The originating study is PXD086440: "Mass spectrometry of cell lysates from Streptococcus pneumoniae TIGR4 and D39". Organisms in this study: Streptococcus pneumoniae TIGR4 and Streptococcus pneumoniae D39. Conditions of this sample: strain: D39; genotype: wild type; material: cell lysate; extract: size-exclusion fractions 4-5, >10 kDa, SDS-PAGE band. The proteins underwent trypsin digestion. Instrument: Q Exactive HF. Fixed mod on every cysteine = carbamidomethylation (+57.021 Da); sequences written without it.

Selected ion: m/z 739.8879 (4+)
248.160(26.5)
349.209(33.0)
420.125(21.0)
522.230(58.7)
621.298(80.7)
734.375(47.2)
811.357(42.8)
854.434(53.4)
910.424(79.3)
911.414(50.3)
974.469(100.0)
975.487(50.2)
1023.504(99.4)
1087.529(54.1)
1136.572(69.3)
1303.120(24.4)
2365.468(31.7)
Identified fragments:
248.160  y2 +TK
349.209  y3 +T
974.469  y9
854.434  y16²⁺
811.357  b7
910.424  b8 +V
1023.504  b9 +L
1136.572  b10 +L
522.230  int. PAESH
621.298  int. PAESHV
Peptide call: KGFTFDDVLLIPAESHVLPNDADLTTK
Estimated confidence: probable, 90%
Elemental formula: C134H210N32O43
Calculated monoisotopic mass: 2955.5230 Da
Mass error: -0.2 ppm
Explained intensity: 70%
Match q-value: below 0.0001
Source protein: Inosine-5'-monophosphate dehydrogenase (guaB, A0A0H2ZNT2)
Taxon: Streptococcus pneumoniae
Observed mass: 2955.522 Da